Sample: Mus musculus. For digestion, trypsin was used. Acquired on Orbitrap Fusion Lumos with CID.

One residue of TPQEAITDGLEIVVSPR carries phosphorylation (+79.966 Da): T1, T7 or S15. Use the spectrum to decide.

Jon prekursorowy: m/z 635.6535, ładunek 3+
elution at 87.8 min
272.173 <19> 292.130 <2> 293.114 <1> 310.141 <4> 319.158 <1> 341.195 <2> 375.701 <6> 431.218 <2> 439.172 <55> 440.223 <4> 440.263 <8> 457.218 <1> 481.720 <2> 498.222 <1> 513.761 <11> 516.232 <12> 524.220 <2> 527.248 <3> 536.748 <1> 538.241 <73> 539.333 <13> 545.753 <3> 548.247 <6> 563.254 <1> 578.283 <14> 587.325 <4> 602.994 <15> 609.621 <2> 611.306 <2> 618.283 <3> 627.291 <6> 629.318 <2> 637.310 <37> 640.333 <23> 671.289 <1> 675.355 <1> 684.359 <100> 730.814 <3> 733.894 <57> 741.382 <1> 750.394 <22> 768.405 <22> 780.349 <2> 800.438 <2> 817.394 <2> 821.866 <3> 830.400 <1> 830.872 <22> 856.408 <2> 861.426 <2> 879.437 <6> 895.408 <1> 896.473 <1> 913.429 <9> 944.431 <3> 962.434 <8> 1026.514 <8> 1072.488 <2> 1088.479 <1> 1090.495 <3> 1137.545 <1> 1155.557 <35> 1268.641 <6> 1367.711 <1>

The modification is placed on S15, which gives TPQEAITDGLEIVVS(ph)PR. A modification at S15 accounts for y3 at 439.172, y4 at 538.241 and y5 at 637.310, whereas one at T7 does not. The ion evidence from y3 at 439.172, y4 at 538.241 and y5 at 637.310 matches a modified S15 and not a modification on T1.

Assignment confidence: 0.95
Annotated peaks:
- y2, 272.173
- b3-NH3, 310.141
- y5++, 319.158
- y3-H3PO4, 341.195
- y6++, 375.701
- y7-H2O++, 431.218
- y3, 439.172
- y7++, 440.223
- y4-H3PO4, 440.263
- b5, 527.248
- y4, 538.241
- y5-H3PO4, 539.333
- prec-H3PO4+++, 602.994
- y5, 637.310
- b6, 640.333
- b7, 741.382
- y6, 750.394
- b8, 856.408
- y7-H2O, 861.426
- y7, 879.437
- b9, 913.429
- b10, 1026.514
- b11-H2O, 1137.545
- b11, 1155.557
- b12, 1268.641
- b13, 1367.711